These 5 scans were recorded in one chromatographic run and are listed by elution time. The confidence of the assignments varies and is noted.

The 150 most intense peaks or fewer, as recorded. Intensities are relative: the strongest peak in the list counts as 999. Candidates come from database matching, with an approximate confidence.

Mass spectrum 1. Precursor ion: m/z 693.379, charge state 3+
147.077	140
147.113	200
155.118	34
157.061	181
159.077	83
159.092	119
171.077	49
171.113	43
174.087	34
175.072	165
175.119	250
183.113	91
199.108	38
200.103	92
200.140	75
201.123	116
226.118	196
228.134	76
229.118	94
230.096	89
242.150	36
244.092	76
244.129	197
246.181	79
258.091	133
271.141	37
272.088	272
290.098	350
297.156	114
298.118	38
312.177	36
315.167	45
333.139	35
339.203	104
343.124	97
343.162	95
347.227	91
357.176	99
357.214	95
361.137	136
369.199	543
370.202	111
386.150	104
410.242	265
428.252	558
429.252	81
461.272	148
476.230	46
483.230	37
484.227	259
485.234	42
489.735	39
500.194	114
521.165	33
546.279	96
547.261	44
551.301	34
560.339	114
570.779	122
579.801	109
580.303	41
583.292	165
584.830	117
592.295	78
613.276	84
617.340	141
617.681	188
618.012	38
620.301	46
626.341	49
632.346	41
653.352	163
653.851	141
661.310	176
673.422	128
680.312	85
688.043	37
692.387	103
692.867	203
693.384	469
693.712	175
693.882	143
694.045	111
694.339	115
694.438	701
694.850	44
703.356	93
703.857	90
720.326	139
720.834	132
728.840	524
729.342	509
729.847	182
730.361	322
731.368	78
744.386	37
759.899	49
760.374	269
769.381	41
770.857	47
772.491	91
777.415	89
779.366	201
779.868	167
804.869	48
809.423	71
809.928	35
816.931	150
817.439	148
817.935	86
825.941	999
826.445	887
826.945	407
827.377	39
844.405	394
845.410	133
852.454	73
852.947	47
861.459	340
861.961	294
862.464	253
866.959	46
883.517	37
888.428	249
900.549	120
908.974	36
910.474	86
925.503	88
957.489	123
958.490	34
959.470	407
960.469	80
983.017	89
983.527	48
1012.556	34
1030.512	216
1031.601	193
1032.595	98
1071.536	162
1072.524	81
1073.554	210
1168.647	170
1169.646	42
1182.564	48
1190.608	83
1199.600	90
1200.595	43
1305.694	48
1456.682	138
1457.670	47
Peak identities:
- 147.113: y1
- 201.123: a2
- 229.118: b2
- 246.181: y2
- 315.167: int. DKA
- 339.203: b3-H2O
- 347.227: y3
- 357.214: b3
- 410.242: b4-H2O
- 428.252: b4
- 429.252: b4 iso1
- 461.272: y4
- 483.230: int. PTFH
- 560.339: y5
- 584.830: y10++
- 617.340: y16+++
- 626.341: b6
- 653.352: y11++
- 653.851: y11++ iso1
- 673.422: y6
- 703.356: b12++
- 703.857: b12++ iso1
- 759.899: b13++
- 772.491: y7
- 777.415: y13++
- 809.423: b14++
- 809.928: b14++ iso1
- 816.931: y14-H2O++
- 817.439: y14-H2O++ iso1
- 817.935: y14-H2O++ iso2
- 825.941: y14++
- 826.445: y14++ iso1
- 826.945: y14++ iso2
- 852.454: y15-H2O++
- 861.459: y15++
- 861.961: y15++ iso1
- 862.464: y15++ iso2
- 883.517: y8-NH3
- 900.549: y8
- 910.474: b8
- 925.503: y16++
- 957.489: b17-H2O++
- 983.017: y17++
- 983.527: y17++ iso1
- 1030.512: b9-NH3
- 1031.601: y9
- 1032.595: y9 iso1
- 1168.647: y10
- 1169.646: y10 iso1
- 1305.694: y11
Peptide call: LDKAPTFHHMQVLVNTVK
Confidence: 99%
From protein: Vitellogenin (NEMVEDRAFT_v1g205229, A7S177); Location: 639-656; Protein's organism: Nematostella vectensis; Stretches of unproven order: none

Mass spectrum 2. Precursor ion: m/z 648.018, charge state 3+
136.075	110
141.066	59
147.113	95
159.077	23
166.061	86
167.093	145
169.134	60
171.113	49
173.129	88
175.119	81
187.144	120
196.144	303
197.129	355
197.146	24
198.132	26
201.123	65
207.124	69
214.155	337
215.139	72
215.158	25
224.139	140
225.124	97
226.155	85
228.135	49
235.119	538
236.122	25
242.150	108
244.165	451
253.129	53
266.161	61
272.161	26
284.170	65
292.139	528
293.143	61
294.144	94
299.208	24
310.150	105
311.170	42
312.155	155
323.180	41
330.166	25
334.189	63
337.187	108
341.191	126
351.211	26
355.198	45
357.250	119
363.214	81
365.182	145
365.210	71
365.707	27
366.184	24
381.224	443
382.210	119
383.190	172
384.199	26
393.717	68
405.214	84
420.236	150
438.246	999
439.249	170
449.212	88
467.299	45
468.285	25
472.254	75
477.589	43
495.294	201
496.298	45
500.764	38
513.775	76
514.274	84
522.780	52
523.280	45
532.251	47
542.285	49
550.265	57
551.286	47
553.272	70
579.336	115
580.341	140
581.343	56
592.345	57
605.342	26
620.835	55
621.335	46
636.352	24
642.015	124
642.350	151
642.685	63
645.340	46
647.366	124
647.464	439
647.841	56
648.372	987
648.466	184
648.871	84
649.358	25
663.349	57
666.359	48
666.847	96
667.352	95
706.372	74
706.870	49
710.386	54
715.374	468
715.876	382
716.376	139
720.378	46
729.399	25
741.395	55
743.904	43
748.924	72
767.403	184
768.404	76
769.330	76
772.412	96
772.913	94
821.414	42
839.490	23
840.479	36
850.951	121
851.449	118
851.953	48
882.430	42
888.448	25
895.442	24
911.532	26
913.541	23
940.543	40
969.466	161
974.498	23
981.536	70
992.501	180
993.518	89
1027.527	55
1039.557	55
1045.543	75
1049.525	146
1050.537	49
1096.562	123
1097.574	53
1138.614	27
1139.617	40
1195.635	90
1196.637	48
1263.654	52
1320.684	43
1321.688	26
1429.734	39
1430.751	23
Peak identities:
- 147.113: y1
- 214.155: a2
- 215.158: a2 iso1
- 224.139: b2-H2O
- 225.124: b2-NH3
- 242.150: b2
- 272.161: int. LSA
- 311.170: b3-H2O
- 312.155: b3-NH3
- 323.180: y2-H2O
- 330.166: int. DTI
- 334.189: int. PHV
- 341.191: y2
- 382.210: b4-H2O
- 383.190: b4-NH3
- 420.236: y3-H2O
- 438.246: y3
- 439.249: y3 iso1
- 449.212: int. PHVD
- 472.254: b9-H2O++
- 495.294: b5-H2O
- 496.298: b5-H2O iso1
- 522.780: b10-H2O++
- 523.280: b10-H2O++ iso1
- 550.265: int. PHVDT
- 553.272: y4
- 592.345: b6-H2O
- 642.015: prec-H2O+++
- 642.350: prec-H2O+++ iso1
- 642.685: prec-H2O+++ iso2
- 663.349: int. PHVDTI
- 666.359: y5
- 666.847: y11++
- 667.352: y11++ iso1
- 706.372: y12-H2O++
- 706.870: y12-H2O++ iso1
- 715.374: y12++
- 715.876: y12++ iso1
- 716.376: y12++ iso2
- 729.399: b7-H2O
- 743.904: b14-H2O++
- 767.403: y6
- 768.404: y6 iso1
- 850.951: y15++
- 851.449: y15++ iso1
- 851.953: y15++ iso2
- 981.536: y8
- 1096.562: y9
- 1097.574: y9 iso1
- 1195.635: y10
- 1196.637: y10 iso1
- 1429.734: y12
Peptide call: QLSAIPHVDTITIDPH[+57.0215]K
Confidence: 70%
Lower-ranked matches: anything else, probability 30%

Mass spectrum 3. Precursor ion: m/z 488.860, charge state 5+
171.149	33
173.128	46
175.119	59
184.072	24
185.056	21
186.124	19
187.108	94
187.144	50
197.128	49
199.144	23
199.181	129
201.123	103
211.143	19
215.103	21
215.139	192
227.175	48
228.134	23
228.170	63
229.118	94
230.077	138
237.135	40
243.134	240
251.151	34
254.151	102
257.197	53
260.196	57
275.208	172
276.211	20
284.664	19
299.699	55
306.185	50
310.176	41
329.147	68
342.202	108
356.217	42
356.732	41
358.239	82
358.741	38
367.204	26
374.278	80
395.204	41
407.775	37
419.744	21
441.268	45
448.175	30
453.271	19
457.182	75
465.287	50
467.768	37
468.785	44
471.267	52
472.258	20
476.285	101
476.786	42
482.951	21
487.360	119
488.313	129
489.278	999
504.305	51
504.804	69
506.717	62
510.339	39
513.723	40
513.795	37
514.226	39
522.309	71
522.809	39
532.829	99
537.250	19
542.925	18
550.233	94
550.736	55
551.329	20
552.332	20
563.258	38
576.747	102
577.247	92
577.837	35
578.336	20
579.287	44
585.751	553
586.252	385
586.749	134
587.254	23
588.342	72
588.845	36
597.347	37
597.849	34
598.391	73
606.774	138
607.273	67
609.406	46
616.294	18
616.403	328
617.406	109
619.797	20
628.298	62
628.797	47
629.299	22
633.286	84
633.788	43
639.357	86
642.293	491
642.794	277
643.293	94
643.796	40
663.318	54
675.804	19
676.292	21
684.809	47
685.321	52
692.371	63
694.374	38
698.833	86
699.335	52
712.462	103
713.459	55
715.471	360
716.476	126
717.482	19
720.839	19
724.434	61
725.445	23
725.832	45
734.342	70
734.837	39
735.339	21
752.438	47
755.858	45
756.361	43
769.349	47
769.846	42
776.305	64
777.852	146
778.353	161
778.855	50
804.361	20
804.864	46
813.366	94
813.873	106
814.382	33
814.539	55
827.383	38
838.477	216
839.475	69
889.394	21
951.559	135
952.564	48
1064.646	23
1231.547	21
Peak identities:
- 257.197: y2-H2O
- 275.208: y2
- 276.211: y2 iso1
- 299.699: y5-H2O++
- 329.147: int. NDV
- 342.202: int. DLL
- 358.239: y6++
- 358.741: y6++ iso1
- 374.278: y3
- 395.204: b4
- 407.775: y7++
- 441.268: int. VVEL
- 465.287: y8++
- 513.795: y9-NH3++
- 522.309: y9++
- 522.809: y9++ iso1
- 576.747: b10-H2O++
- 577.247: b10-H2O++ iso1
- 585.751: b10++
- 586.252: b10++ iso1
- 586.749: b10++ iso2
- 587.254: b10++ iso3
- 598.391: y5-H2O
- 616.403: y5
- 617.406: y5 iso1
- 633.286: b11-H2O++
- 633.788: b11-H2O++ iso1
- 642.293: b11++
- 642.794: b11++ iso1
- 643.293: b11++ iso2
- 643.796: b11++ iso3
- 698.833: b12++
- 699.335: b12++ iso1
- 715.471: y6
- 716.476: y6 iso1
- 717.482: y6 iso2
- 755.858: b13++
- 756.361: b13++ iso1
- 804.361: b14-H2O++
- 804.864: b14-NH3++
- 813.366: b14++
- 813.873: b14++ iso1
- 814.539: y7
Peptide call: ASVHTQC[+57.0215]RDDLLNDVVELVKK picked at isotope +1
Confidence: 99%
From protein: Protein kinase C and casein kinase substrate in neurons protein 1 (NEMVEDRAFT_v1g229120, A7S0K6); Location: 97-117; Protein's organism: Nematostella vectensis; Stretches of unproven order: A1-H4, T5-D10, E17-L18

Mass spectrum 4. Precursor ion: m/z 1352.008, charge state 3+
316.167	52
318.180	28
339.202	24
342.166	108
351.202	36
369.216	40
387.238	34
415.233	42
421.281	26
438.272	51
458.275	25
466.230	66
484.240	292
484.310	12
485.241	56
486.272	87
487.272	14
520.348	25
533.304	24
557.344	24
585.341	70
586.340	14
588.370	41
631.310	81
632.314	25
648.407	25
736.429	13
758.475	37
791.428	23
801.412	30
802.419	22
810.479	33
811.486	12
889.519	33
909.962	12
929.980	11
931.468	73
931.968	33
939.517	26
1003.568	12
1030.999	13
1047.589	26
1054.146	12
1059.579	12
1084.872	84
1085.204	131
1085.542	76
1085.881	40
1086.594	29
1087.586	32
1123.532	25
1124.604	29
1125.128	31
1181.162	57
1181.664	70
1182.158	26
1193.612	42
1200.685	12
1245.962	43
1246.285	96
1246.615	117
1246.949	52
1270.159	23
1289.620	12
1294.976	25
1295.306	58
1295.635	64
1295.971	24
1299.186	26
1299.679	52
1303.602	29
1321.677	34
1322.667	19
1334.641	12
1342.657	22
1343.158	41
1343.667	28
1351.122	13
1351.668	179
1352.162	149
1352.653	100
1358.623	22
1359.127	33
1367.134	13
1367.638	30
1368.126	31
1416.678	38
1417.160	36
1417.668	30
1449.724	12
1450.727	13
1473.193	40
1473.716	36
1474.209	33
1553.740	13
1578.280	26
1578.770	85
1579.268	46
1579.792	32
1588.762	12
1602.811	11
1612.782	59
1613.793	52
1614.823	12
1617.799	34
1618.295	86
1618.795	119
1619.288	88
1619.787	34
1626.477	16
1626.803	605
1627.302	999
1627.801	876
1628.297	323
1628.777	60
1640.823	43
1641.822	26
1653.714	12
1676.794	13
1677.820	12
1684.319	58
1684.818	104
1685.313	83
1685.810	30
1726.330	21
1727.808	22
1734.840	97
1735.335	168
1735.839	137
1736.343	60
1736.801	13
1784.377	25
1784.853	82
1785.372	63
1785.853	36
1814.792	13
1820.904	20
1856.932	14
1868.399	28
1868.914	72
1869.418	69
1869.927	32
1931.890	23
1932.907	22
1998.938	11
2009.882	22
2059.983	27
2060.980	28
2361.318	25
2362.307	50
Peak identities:
- 316.167: int. AFP
- 318.180: b3
- 369.216: int. PAVT
- 387.238: a4
- 415.233: b4
- 421.281: int. PPIL
- 458.275: a5
- 484.240: int. PAVTD
- 484.310: y4-NH3
- 485.241: int. PAVTD iso1
- 486.272: b5
- 487.272: b5 iso1
- 520.348: int. PPILV
- 557.344: a6
- 585.341: b6
- 586.340: b6 iso1
- 588.370: y5
- 648.407: int. PPILVQ
- 758.475: y7
- 801.412: b8
- 802.419: b8 iso1
- 889.519: y8
- 1047.589: y10
- 1294.976: y35+++
- 1295.306: y35+++ iso1
- 1295.635: y35+++ iso2
- 1295.971: y35+++ iso3
- 1321.677: y12
- 1351.668: prec+++
- 1358.623: y24-NH3++
- 1359.127: y24-NH3++ iso1
- 1367.134: y24++
- 1367.638: y24++ iso1
- 1416.678: y25++
- 1449.724: y13
- 1450.727: y13 iso1
- 1473.193: y26++
- 1578.280: y28++
- 1578.770: y28++ iso1
- 1579.268: y28++ iso2
- 1612.782: y14
- 1613.793: y14 iso1
- 1617.799: y29-H2O++
- 1618.295: y29-NH3++
- 1618.795: y29-NH3++ iso1
- 1619.288: y29-NH3++ iso2
- 1619.787: y29-NH3++ iso3
- 1626.803: y29++
- 1627.302: y29++ iso1
- 1627.801: y29++ iso2
- 1628.297: y29++ iso3
- 1676.794: b31++
- 1684.319: y30++
- 1684.818: y30++ iso1
- 1685.313: y30++ iso2
- 1685.810: y30++ iso3
- 1726.330: y31-NH3++
- 1734.840: y31++
- 1735.335: y31++ iso1
- 1735.839: y31++ iso2
- 1736.343: y31++ iso3
- 1784.377: y32++
- 1784.853: y16
- 1785.853: y16 iso1
- 1868.399: y34++
- 1868.914: y34++ iso1
- 1869.418: y34++ iso2
- 1869.927: y34++ iso3
- 1931.890: y17
- 1932.907: y17 iso1
- 2059.983: y18
- 2060.980: y18 iso1
Peptide call: VAFPAVTDPPILVQSTQNDKFGDYQC[+57.0215]NSAMGLSQILK picked at isotope +1
Confidence: 99%
Stretches of unproven order: V1-A2, P10-I11, Q14-D19, G22-D23, C26-N27, S28-A29, S33-K37

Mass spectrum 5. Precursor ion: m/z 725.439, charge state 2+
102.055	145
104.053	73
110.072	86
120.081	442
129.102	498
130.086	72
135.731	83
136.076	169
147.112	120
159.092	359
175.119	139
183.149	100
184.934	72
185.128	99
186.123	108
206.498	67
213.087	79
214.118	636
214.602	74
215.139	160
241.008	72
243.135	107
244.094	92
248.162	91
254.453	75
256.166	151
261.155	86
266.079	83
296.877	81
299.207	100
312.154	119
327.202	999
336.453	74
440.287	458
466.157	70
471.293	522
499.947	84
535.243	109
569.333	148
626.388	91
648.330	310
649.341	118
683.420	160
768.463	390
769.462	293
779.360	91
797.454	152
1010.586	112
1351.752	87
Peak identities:
- 102.055: imm E
- 129.102: y1-H2O
- 130.086: y1-NH3
- 147.112: y1
- 186.123: a2
- 214.118: b2
- 215.139: int. IE-CO
- 243.135: int. IE
- 261.155: y2
- 299.207: a3
- 327.202: b3
- 440.287: b4
- 471.293: y4
- 569.333: b5
- 768.463: y7
- 769.462: y7 iso1
- 1010.586: y9
Peptide call: [+43.0058]-GILIEIPSIPINK
Confidence: 90%
From protein: alpha-L-fucosidase (NEMVEDRAFT_v1g158453, A7RGT0); Location: 428-440; Protein's organism: Nematostella vectensis; Stretches of unproven order: G1-I2, P7-I9, P10-I11

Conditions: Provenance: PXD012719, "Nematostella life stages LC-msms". The specimen is from Nematostella vectensis. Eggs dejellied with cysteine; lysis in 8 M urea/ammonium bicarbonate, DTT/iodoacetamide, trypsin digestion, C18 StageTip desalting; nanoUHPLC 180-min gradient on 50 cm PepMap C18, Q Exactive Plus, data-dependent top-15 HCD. The sample was digested using trypsin. Fragmentation mode: HCD.